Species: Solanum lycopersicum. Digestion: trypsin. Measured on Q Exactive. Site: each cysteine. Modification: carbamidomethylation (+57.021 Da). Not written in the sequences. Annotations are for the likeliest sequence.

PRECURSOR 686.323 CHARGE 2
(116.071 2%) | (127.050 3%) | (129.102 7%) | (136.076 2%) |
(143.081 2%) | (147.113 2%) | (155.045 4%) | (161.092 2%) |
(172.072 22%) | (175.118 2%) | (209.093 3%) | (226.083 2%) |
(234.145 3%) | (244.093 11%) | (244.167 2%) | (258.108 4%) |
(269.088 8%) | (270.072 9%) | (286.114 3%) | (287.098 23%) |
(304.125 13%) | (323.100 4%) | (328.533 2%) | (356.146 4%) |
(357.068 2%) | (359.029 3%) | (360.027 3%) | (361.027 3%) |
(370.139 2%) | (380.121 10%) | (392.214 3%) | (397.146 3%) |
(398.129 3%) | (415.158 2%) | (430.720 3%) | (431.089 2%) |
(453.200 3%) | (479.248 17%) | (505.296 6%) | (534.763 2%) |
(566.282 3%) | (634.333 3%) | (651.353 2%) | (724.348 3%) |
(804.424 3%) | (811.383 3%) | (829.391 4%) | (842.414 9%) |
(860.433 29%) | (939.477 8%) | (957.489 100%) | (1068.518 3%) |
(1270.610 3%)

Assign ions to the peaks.
y1 +K 147.113 | y2 +S 234.145 | y4 +GT 392.214 | y5 +L 505.296 | y8 +PEE 860.433 | y8++ 430.720 | y9 +P 957.489 | y9++ 479.248 | b2 +GN 172.072 | b3 +D 287.098 | b4 +Q 415.158 | y1-H2O 129.102 | y9-H2O 939.477 | y10-NH3 1068.518 | y10-NH3++ 534.763 | b2-NH3 155.045 | b3-H2O 269.088 | b3-NH3 270.072 | b4-H2O 397.146 | b4-NH3 398.129 | int(DQ) 244.093 | int(PEE) 356.146 | int(PPEE) 453.200 | int(PPEEL) 566.282

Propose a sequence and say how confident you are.
GNDQPPEELGTSK
Estimated probability: 99%